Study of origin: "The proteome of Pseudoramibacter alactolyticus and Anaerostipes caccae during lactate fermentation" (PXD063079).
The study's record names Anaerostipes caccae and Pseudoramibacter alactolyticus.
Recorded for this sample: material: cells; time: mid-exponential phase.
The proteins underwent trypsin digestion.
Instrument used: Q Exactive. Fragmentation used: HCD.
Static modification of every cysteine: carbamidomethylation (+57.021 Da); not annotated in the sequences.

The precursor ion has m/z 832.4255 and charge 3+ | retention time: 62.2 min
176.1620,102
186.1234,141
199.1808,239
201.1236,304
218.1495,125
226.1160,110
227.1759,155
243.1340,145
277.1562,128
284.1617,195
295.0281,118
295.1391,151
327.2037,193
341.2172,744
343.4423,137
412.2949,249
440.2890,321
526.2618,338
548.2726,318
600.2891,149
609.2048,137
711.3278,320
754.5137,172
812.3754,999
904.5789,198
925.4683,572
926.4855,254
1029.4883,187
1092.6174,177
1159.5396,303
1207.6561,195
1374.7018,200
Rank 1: LINVPGASNVLEESFITYSNEAK - 90%
Formula: C111H175N27O38
Mass error: -1.8 ppm
Intensity explained: 63%
Neutral mass: 2494.255 Da
Marked peaks: 199.1808 (a2) | 201.1236 (y2-NH3) | 218.1495 (y2) | 226.1160 (internal PGA) | 227.1759 (b2) | 243.1340 (internal LE) | 327.2037 (internal INV) | 341.2172 (b3) | 440.2890 (b4) | 526.2618 (internal PGASNV) | 548.2726 (y5) | 711.3278 (y6) | 812.3754 (y7) | 925.4683 (y8) | 1207.6561 (b12)